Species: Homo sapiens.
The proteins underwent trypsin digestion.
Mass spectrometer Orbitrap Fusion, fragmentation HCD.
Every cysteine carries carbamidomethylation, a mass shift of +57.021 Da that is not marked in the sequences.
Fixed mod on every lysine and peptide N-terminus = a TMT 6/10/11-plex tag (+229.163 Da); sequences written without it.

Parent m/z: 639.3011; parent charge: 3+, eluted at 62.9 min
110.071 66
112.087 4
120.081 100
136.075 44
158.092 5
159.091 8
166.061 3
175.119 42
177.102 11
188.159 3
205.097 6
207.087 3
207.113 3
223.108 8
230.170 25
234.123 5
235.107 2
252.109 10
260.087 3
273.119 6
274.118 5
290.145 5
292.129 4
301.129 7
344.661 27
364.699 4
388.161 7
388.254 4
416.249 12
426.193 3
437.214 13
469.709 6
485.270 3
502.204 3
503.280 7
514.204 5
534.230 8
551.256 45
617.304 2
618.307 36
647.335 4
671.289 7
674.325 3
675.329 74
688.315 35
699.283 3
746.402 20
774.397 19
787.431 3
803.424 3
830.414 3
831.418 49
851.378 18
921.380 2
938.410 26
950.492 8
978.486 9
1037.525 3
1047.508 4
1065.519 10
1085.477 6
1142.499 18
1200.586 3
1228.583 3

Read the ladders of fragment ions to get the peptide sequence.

The precursor's neutral mass is 1914.881 Da, given m/z 639.3011 and charge 3+.

The y series goes from the C-terminus, and its starting value is water plus a proton (19.018):
y1 175.119: +156.101 = R
y2 290.145: +115.026 = D
y3 437.214: +147.069 = F
y4 551.256: +114.042 = N
y5 688.315: +137.059 = H
y6 851.378: +163.063 = Y
y7 938.410: +87.032 = S
y8 1085.477: +147.067 = F
y9 1142.499: +57.022 = G
Subtracting the last y ion from MH+: 773.39 = a stretch that the mass alone does not identify

b series, N-terminal end first, starting from the mass of a proton (1.007):
b1 416.249: +415.242 = W with the terminal +229.16
b2 503.280: +87.031 = S
b3 618.307: +115.027 = D
b4 675.329: +57.022 = G
b5 774.397: +99.068 = V
b6 831.418: +57.021 = G
b7 978.486: +147.068 = F
b8 1065.519: +87.033 = S
b9 1228.583: +163.064 = Y

We match the spectrum to WSDGVGFSYHNFDR, calculated mass 1914.885 Da.

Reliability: 99%
Peak labels: y_1 +R (175.12), y_2 +D (290.15), y_3 +F (437.21), y_4 +N (551.26), y_5 +H (688.32), y_5(2+) (344.66), y_6 +Y (851.38), y_6(2+) (426.19), y_7 +S (938.41), y_7(2+) (469.71), y_8 +F (1085.48), y_9 +G (1142.50), b_1 +W (416.25), b_2 +S (503.28), b_3 +D (618.31), b_4 +G (675.33), b_5 +V (774.40), b_6 +G (831.42), b_7 +F (978.49), b_8 +S (1065.52), b_9 +Y (1228.58), y_1-17 (158.09), y_2-17 (273.12), y_4-17 (534.23), y_5-17 (671.29), y_7-17 (921.38), b_2-18 (485.27), b_8-18 (1047.51), b_10-18(2+) (674.33), a_1 (388.25), a_4 (647.34), a_5 (746.40), a_6 (803.42), a_7 (950.49), a_8 (1037.53), a_9 (1200.59), GF-28 internal (177.10), GF internal (205.10), FS-28 internal (207.11), FS internal (235.11), HN internal (252.11), SDG internal (260.09), GFS-18 internal (274.12), GFS internal (292.13), YH internal (301.13), SYH internal (388.16), SYHN internal (502.20), HNFD internal (514.20), immonium H (110.07), immonium R-17 (112.09), immonium F (120.08), immonium Y (136.08), immonium W (159.09), whole tag (230.17)